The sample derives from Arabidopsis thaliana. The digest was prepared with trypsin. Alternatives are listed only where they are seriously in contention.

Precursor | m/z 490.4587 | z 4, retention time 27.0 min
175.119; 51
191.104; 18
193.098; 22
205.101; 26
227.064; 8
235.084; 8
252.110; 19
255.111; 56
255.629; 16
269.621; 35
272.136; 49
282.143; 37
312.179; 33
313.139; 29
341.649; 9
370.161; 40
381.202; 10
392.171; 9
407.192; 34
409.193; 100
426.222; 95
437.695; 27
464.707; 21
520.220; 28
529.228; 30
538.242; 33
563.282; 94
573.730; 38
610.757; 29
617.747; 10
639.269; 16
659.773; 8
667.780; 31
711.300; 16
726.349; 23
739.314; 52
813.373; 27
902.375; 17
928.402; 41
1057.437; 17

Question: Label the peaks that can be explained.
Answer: 175.119 = y1, 312.179 = y2, 426.222 = y3, 563.282 = y4, 282.143 = y4++, 726.349 = y5, 813.373 = y6, 407.192 = y6++, 928.402 = y7, 464.707 = y7++, 1057.437 = y8, 529.228 = y8++, 610.757 = y9++, 639.269 = y10++, 667.780 = y11++, 711.300 = y12++, 272.136 = b2, 409.193 = b3, 205.101 = b3++, 538.242 = b4, 269.621 = b4++, 313.139 = b5++, 341.649 = b6++, 739.314 = b7, 370.161 = b7++, 902.375 = b8, 573.730 = b10++, 255.111 = b2-NH3, 392.171 = b3-NH3, 381.202 = a3, 252.110 = internal HN

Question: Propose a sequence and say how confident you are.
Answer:
#1 DRHESGGYEDSYHNHR: very high

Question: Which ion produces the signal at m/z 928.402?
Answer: Assignment for m/z 928.402: y7, i.e. the last 7 residues (DSYHNHR), charge 1+.

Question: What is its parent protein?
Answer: Flowering time control protein FCA (C24_LOCUS18204, A0A5S9XUY3), residues 42 to 57 (not unique: other genes encoding it, 1).

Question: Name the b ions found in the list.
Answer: b2, b3, b4, b5, b6, b7, b8 and b10.